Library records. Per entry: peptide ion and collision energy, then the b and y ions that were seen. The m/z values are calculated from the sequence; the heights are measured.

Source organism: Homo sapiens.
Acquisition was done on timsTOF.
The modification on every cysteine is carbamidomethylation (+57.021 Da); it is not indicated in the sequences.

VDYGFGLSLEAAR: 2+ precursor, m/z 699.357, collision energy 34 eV
317.193 57 y3
435.187 50 b4
446.236 49 y4
559.320 40 y5
582.256 100 b5
639.277 50 b6
646.352 64 y6
752.361 67 b7
759.436 82 y7
816.457 84 y8
963.526 64 y9
1020.547 50 y10
1183.611 81 y11
1298.638 28 y12

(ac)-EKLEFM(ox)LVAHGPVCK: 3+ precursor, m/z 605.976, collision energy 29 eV
349.176 54 y6^2
524.773 44 b8^2
560.286 41 y5
560.291 42 b9^2
564.289 26 y10^2
637.823 23 y11^2
689.350 12 b5
697.345 39 y6
702.344 100 y12^2
755.392 42 b13^2
758.886 47 y13^2
768.382 39 y7
835.407 28 b14^2
836.386 41 b6
867.451 22 y8
949.470 40 b7
980.535 19 y9
1048.538 33 b8
1274.638 18 y11

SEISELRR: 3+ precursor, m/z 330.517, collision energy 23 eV
287.177 52 y4^2
330.166 37 b3
330.693 46 y5^2
387.235 99 y6^2
444.304 27 y3
451.756 100 y7^2
573.347 23 y4
660.379 36 y5

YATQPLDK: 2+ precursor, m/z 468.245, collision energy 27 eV
235.108 64 b2
336.155 59 b3
375.224 55 y3
472.277 61 y4
600.335 38 y5
701.383 53 y6
772.420 100 y7
789.378 65 b7

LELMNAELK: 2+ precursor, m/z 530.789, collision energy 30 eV
260.197 26 y2
356.218 34 b3
460.277 20 y4
574.320 39 y5
672.339 27 b6
705.360 31 y6
818.444 100 y7
947.487 61 y8

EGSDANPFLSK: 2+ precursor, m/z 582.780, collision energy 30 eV
347.229 15 y3
591.350 100 y5
705.393 24 y6
776.430 31 y7
891.457 19 y8
931.416 12 b9
978.489 16 y9
1035.510 31 y10

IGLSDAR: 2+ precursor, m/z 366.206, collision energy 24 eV
246.156 46 y2
361.183 34 y3
448.215 43 y4
561.299 86 y5
618.321 100 y6

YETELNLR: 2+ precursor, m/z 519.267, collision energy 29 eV
293.113 23 b2
402.246 17 y3
515.330 44 y4
644.373 37 y5
745.420 100 y6
874.463 47 y7

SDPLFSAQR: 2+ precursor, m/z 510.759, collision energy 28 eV
300.119 24 b3
374.215 20 y3
413.203 23 b4
461.247 41 y4
560.271 30 b5
608.315 100 y5
721.399 20 y6
818.452 28 y7
933.479 17 y8

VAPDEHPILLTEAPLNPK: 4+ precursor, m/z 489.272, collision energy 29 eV
358.208 75 y3
471.293 100 y4
568.345 93 y5
639.382 83 y6
746.347 80 b7
768.425 72 y7
972.515 68 b9

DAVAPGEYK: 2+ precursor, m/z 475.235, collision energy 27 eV
286.140 17 b3
310.176 33 y2
357.177 23 b4
439.219 29 y3
454.230 21 b5
496.240 19 y4
593.293 68 y5
664.330 100 y6
763.398 43 y7
803.357 19 b8